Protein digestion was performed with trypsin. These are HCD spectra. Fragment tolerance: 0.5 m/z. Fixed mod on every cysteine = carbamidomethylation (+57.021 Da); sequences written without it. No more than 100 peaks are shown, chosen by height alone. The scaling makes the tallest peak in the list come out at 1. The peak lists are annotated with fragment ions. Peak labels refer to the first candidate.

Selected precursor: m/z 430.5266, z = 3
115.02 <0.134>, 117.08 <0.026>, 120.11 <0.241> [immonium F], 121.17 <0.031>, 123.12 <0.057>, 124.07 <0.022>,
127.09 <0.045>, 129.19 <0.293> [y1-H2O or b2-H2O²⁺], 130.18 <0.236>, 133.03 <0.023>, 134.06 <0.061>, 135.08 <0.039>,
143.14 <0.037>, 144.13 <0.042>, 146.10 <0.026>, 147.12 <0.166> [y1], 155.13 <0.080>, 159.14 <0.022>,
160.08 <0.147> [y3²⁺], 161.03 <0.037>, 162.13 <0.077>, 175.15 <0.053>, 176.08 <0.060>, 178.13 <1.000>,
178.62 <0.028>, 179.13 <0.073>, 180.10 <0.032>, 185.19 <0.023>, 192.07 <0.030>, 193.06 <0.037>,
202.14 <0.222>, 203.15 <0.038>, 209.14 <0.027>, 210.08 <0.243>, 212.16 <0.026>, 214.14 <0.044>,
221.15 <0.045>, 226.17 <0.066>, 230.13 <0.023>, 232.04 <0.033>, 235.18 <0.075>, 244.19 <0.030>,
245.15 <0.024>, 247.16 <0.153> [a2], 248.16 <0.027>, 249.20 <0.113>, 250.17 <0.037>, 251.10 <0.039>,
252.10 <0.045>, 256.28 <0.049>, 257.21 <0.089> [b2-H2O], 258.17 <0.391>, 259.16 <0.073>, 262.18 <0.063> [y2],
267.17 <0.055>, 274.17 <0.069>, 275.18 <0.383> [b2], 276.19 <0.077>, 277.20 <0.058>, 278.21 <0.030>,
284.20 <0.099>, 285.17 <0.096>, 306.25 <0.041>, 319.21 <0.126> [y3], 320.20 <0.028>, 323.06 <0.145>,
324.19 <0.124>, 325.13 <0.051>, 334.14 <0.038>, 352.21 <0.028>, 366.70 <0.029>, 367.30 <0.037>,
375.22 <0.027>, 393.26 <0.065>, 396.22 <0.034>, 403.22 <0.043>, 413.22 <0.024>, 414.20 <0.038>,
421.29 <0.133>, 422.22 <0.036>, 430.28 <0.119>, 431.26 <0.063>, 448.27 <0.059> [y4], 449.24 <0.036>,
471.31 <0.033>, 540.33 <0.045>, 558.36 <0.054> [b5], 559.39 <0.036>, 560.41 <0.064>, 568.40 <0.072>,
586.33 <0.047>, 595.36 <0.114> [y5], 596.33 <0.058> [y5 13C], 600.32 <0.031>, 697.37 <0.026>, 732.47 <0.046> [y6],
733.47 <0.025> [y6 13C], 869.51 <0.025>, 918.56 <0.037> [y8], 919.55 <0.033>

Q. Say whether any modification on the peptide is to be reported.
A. No, nothing to report.

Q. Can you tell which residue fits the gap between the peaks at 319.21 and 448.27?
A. The distance between the peaks is 129.06, which fits the residue mass of glutamate (E), 129.04.

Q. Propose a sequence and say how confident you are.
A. HHPGEHFEGDK
Probability: 99%

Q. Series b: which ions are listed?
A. b2 and b5.

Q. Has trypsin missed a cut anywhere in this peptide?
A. There are none.

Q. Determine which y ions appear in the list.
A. y1, y2, y3, y4, y5, y6 and y8.